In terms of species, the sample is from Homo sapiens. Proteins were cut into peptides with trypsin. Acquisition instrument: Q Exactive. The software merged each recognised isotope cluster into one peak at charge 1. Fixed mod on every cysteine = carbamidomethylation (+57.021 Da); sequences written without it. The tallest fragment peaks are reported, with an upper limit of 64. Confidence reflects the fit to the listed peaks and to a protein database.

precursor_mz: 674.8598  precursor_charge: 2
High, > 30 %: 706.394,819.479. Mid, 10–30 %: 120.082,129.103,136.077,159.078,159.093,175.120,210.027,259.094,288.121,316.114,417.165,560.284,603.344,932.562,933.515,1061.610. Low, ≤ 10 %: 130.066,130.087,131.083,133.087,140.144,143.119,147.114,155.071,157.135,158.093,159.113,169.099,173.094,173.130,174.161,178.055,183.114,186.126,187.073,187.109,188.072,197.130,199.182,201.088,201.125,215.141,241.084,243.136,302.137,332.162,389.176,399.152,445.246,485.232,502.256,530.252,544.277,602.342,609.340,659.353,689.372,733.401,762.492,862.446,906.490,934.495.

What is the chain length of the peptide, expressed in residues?
The peptide is 12 residues long.

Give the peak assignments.
y1 +R (175.120); y5 (609.340); y6 +P (706.394); y7 +L (819.479); y8 +I (932.562); y9 +E (1061.610); b2 +TG (159.078); b3 +E (288.121); b4 +E (417.165); b5 +I (530.252); y1-17 (158.093); y6-17 (689.372); b4-18 (399.152); a2 (131.083); a5 (502.256); internal-PA (169.099); internal-LS-28 (173.130); internal-LS-18 (183.114); internal-GE (187.073); internal-LS (201.125); internal-EI-28 (215.141); internal-EE-18 (241.084); internal-EI (243.136); internal-EE (259.094); internal-GEE (316.114); internal-PAY (332.162); internal-LPAY (445.246); Imm-Y (136.077)

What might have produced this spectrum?
TGEEILPAYLSR
ID confidence: almost certain, 99%

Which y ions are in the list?
y1, y5, y6, y7, y8 and y9.

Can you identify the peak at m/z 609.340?
m/z 609.340 = y5; the last 5 residues (AYLSR), charge 1+.

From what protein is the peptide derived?
Ral GTPase-activating protein subunit beta (RALGAPB, Q86X10), residues 529 to 540.